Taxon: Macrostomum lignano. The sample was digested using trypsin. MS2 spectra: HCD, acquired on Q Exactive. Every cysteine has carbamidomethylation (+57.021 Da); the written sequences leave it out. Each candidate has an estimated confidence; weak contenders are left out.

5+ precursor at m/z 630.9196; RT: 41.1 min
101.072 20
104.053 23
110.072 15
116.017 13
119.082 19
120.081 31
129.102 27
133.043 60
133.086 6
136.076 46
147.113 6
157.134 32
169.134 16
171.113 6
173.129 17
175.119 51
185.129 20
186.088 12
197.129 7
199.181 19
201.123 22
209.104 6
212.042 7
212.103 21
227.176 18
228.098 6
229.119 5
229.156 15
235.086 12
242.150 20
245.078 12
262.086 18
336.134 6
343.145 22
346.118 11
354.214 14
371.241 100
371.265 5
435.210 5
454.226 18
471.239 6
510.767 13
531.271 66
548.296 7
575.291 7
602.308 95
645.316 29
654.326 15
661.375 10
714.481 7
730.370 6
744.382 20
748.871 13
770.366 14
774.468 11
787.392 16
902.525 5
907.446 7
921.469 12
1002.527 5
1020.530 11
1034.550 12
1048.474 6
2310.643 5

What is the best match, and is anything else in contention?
{"ALADHHVYLEGTLLKPNMVTCGQACPVR": "99%"}

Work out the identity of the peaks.
immonium Q 101.072; immonium M 104.053; immonium H 110.072; immonium C(cam) 133.043; immonium Y 136.076; a2 157.134; internal-PV-CO 169.134; internal-VT-CO 173.129; y1 175.119; b2 185.129; internal-GQ 186.088; internal-PV 197.129; internal-LL-CO 199.181; internal-VT 201.123; internal-PN 212.103; internal-LL 227.176; internal-TC 262.086; internal-PNM 343.145; internal-CGQ 346.118; y3-NH3 354.214; y3 371.241; b8²⁺ 454.226; internal-KPNM 471.239; b9²⁺ 510.767; y4 531.271; b10²⁺ 575.291; y5 602.308; b6 645.316; b12²⁺ 654.326; y6 730.370; b7 744.382; y7-NH3 770.366; y7 787.392; b8 907.446; b18²⁺ 1002.527; b9 1020.530; y9 1048.474

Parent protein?
Fructose-bisphosphate aldolase (A0A1I8GQU2), residues 216 to 243 (not unique: other genes encoding it, 1).